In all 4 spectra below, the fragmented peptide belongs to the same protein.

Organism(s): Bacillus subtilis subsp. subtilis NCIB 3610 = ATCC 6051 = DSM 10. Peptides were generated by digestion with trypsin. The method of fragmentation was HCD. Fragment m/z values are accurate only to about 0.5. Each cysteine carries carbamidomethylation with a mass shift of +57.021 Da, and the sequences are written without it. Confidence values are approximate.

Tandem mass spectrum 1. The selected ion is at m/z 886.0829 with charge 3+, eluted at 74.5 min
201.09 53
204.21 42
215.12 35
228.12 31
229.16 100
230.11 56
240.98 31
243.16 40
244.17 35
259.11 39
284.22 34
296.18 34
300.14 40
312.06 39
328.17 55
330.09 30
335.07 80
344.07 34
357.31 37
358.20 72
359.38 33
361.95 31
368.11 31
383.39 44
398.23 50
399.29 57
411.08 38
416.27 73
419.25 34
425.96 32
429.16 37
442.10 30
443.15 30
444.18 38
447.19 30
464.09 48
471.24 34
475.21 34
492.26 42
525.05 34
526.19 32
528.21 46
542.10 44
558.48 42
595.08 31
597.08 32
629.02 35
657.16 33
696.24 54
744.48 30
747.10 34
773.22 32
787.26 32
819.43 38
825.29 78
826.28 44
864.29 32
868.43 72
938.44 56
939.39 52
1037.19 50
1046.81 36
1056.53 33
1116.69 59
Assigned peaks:
m/z 204.21: y2 +GK
m/z 335.07: y3 +M
m/z 464.09: y4 +E
m/z 595.08: y5 +M
m/z 696.24: y6 +T
m/z 825.29: y7 +E
m/z 938.44: y8 +L
m/z 229.16: b2 +VE
m/z 358.20: b3 +E
m/z 471.24: b4 +I
m/z 542.10: b5 +A
m/z 201.09: a2
m/z 330.09: a3
m/z 826.28: y7 13C
Peptide candidates:
1) VEEIAEFLDVSEEEVLETMEMGK (0.99)

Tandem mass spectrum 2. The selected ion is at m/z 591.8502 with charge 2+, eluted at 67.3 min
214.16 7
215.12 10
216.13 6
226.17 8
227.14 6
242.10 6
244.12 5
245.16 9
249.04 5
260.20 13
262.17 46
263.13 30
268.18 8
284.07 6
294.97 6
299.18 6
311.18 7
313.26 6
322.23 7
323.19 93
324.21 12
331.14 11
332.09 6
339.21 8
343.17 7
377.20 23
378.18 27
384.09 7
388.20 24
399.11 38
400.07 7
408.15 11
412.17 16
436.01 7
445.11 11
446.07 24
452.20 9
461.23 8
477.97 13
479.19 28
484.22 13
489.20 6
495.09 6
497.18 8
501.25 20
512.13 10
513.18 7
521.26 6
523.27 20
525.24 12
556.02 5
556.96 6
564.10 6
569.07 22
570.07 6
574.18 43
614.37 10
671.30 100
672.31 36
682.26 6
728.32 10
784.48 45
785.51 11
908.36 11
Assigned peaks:
m/z 260.20: y2 +IK
m/z 331.14: y3 +A
m/z 388.20: y4 +G
m/z 501.25: y5 +L
m/z 614.37: y6 +L
m/z 671.30: y7 +G
m/z 784.48: y8 +I
m/z 268.18: b3 +(-17.03)-QVG
m/z 399.11: b4 +M
m/z 512.13: b5 +I
m/z 569.07: b6 +G
m/z 682.26: b7 +L
m/z 242.10: y2-H2O
m/z 495.09: b5-NH3
m/z 484.22: a5 or y5-NH3
m/z 400.07: b4 13C
m/z 570.07: b6 13C
m/z 672.31: y7 13C
m/z 785.51: y8 13C
Peptide candidates:
1) (-17.03)-QVGMIGLLGAIK (0.99)

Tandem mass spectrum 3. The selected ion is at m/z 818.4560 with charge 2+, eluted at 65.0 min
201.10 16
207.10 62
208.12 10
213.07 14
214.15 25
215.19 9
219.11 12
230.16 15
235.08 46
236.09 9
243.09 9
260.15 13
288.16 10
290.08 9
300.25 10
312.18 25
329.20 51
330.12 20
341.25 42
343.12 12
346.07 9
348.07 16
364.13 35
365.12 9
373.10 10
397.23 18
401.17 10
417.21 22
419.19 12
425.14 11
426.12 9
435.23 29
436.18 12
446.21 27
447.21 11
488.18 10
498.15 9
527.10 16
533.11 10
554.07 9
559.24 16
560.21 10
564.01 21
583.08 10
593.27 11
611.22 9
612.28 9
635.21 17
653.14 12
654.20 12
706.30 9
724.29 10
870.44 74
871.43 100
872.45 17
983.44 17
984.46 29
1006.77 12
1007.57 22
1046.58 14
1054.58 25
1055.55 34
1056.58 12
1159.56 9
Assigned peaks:
m/z 260.15: y2 +IK
m/z 446.21: y4 +GE
m/z 559.24: y5 +I
m/z 870.44: y8 +PTI
m/z 983.44: y9 +I
m/z 1054.58: y10 +A
m/z 235.08: b2 +SF
m/z 364.13: b3 +E
m/z 435.23: b4 +A
m/z 653.14: b6 +FA
m/z 243.09: y2-NH3
m/z 346.07: b3-H2O
m/z 417.21: b4-H2O
m/z 635.21: b6-H2O
m/z 207.10: a2
m/z 365.12: b3 13C
m/z 447.21: y4 13C
Peptide candidates:
1) SFEAFAIPTIIGEIK (0.99)

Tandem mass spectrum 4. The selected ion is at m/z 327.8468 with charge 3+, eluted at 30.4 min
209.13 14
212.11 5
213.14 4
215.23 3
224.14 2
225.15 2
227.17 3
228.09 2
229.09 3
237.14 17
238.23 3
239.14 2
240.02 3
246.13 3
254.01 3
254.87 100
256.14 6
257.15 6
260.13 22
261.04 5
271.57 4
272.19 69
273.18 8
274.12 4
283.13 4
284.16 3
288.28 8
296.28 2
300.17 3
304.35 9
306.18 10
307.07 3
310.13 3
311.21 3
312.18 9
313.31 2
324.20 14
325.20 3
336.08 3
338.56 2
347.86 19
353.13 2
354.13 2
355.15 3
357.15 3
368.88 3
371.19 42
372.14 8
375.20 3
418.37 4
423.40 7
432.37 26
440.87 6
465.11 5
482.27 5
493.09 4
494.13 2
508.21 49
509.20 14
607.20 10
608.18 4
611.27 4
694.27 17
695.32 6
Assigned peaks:
m/z 272.19: y2 +PR
m/z 371.19: y3 +V
m/z 508.21: y4 +H
m/z 254.87: y4²⁺
m/z 607.20: y5 +V
m/z 304.35: y5²⁺
m/z 694.27: y6 +S
m/z 347.86: y6²⁺
m/z 375.20: b3 +TWS
m/z 611.27: b5 +VH
m/z 306.18: b5²⁺
m/z 260.13: a2
m/z 288.28: b2 or y7-H2O³⁺
m/z 372.14: y3 13C
m/z 509.20: y4 13C
m/z 608.18: y5 13C
m/z 695.32: y6 13C
Peptide candidates:
1) TWSVHVPR (0.99)

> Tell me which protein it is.
RNA polymerase sigma-B factor (sigB, P06574).

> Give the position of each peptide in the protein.
QVGMIGLLGAIK (61-72), SFEAFAIPTIIGEIK (81-95), TWSVHVPR (102-109), VEEIAEFLDVSEEEVLETMEMGK (135-157).

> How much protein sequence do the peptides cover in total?
Of 262 residues, they cover 58 (22%).